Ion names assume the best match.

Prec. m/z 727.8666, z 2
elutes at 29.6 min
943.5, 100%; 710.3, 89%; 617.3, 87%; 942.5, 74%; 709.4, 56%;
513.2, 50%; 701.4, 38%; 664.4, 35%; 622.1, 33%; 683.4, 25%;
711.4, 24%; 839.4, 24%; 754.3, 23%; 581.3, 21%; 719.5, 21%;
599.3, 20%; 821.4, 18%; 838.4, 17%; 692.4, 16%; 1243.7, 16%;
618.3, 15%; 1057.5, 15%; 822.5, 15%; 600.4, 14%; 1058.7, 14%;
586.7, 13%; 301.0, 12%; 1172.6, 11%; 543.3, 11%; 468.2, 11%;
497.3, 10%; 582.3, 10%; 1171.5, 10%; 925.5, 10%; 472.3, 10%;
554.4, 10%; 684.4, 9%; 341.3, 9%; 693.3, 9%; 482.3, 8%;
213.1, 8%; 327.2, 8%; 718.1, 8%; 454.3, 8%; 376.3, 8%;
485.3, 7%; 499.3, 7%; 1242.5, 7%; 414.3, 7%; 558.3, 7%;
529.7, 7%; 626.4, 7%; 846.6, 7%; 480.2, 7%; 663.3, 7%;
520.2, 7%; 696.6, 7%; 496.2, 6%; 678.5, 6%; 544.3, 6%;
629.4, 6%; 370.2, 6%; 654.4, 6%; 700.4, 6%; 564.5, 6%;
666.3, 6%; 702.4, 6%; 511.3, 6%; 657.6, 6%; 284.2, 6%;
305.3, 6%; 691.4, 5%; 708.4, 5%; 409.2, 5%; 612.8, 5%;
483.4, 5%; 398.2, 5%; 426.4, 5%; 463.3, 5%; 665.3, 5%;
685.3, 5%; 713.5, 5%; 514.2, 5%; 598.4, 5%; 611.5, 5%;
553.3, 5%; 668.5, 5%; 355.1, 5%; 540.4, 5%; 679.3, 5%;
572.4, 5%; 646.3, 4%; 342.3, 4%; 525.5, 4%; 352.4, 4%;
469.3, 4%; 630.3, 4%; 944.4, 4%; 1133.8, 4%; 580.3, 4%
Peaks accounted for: [(213.1, "b2"), (284.2, "b3"), (370.2, "a4"), (376.3, "y4"), (398.2, "b4"), (463.3, "y5"), (485.3, "a5"), (496.2, "b5-NH3"), (513.2, "b5"), (514.2, "b5 isotope"), (586.7, "y12++"), (599.3, "y7-H2O"), (617.3, "y7"), (618.3, "y7 isotope"), (622.1, "y13++"), (821.4, "b8-NH3"), (838.4, "b8"), (925.5, "y10-NH3"), (942.5, "y10"), (1057.5, "y11"), (1171.5, "y12"), (1242.5, "y13")]
Best candidate: VLANDPNNPGSATGK
Match confidence: 99%
PTMs: none
Elemental formula: C60H99N19O23
Monoisotopic mass: 1453.7161 Da
Intensity explained: 31%
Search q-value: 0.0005
Source protein: Major intracellular serine protease (HNR31_003402, A0A7V9Z9R1)
Position in protein: 118-132

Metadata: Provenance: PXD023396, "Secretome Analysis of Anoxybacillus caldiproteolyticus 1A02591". Taxon: Thermaerobacillus caldiproteolyticus. Conditions of this sample: strain: 1A02591; material: culture supernatant (secretome); medium: casein medium (0.3% casein, 0.2% yeast extract, artificial seawater, pH 7.5); time: 12 h growth at 55°C; extract: TCA/acetone precipitated proteins, trypsin digest; genome: JAEILW000000000. The proteins had been digested by trypsin. The instrument was LTQ Orbitrap Elite, and the fragmentation method was CID. MS2 resolution: low (0.5 m/z tolerance).